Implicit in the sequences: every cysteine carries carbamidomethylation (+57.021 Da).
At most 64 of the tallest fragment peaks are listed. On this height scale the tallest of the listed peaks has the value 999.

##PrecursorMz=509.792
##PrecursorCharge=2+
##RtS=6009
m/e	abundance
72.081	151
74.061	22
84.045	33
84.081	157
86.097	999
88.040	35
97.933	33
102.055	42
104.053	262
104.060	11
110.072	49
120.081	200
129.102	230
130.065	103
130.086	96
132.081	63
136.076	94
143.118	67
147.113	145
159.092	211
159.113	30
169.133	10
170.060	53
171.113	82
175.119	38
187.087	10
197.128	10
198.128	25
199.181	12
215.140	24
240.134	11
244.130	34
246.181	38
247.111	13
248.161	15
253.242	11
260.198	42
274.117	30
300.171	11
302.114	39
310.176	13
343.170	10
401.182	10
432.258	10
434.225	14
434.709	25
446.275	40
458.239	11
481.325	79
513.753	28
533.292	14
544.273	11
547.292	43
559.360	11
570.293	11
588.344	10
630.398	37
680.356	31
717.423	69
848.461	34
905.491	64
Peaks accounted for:
147.113 y1 +K
260.198 y2 +L
446.275 y3 +W
559.360 y4 +L
630.398 y5 +A
717.423 y6 +S
848.461 y7 +M
905.491 y8 +G
171.113 b2 +LG
129.102 y1-H2O
130.086 y1-NH3
143.118 a2
300.171 internal LW
458.239 internal SALW
84.081 Imm-K-NH3
86.097 Imm-L/I
104.053 Imm-M
159.092 Imm-W
Hits:
- LGMSALWLK [almost certain]
Molecular formula: C48H79N11O11S; Monoisotopic mass: 1017.5681 Da; Intensity explained: 62%; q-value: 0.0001; Protein: Large ribosomal subunit protein uL3m (NEMVEDRAFT_v1g128033, A7SQV4); Location: 16-24; Organism: Nematostella vectensis; Observed mass: 1017.569 Da

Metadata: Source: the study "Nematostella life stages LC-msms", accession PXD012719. The sample analysed here came from Nematostella vectensis. Proteins were proteolysed with trypsin. Note that the data were acquired on Q Exactive with HCD fragmentation.